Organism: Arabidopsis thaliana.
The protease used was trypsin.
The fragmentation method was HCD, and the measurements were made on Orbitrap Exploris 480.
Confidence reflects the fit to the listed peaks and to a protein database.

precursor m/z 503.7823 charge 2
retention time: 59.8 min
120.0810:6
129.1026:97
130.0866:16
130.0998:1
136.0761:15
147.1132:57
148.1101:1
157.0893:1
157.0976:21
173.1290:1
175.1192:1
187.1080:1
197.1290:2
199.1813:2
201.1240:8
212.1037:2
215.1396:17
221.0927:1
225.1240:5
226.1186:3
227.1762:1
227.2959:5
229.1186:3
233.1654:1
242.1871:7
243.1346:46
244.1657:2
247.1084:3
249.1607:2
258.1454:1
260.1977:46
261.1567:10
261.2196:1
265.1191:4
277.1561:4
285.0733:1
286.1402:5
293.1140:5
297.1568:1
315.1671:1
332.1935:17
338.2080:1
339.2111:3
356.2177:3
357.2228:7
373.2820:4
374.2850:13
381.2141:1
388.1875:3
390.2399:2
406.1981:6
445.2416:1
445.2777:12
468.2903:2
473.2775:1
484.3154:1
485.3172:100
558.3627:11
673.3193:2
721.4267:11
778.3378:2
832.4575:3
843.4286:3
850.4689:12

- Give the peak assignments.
  147.1132 y1; 261.1567 y2; 332.1935 y3; 445.2777 y4; 558.3627 y5; 721.4267 y6; 850.4689 y7; 157.0976 b2; 286.1402 b3; 130.0866 y1-NH3; 315.1671 y3-NH3; 832.4575 y7-H2O; 843.4286 b8-NH3; 129.1026 a2; 258.1454 a3; 199.1813 internal LI-CO; 201.1240 internal VE-CO; 227.1762 internal LI; 229.1186 internal VE; 249.1607 internal YL-CO; 265.1191 internal EY-CO; 277.1561 internal YL; 293.1140 internal EY; 388.1875 internal EYL-H2O; 390.2399 internal YLI; 406.1981 internal EYL; 136.0761 immonium Y

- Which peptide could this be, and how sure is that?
  - GVEYLIANK [99%]

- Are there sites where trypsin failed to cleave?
  None were missed.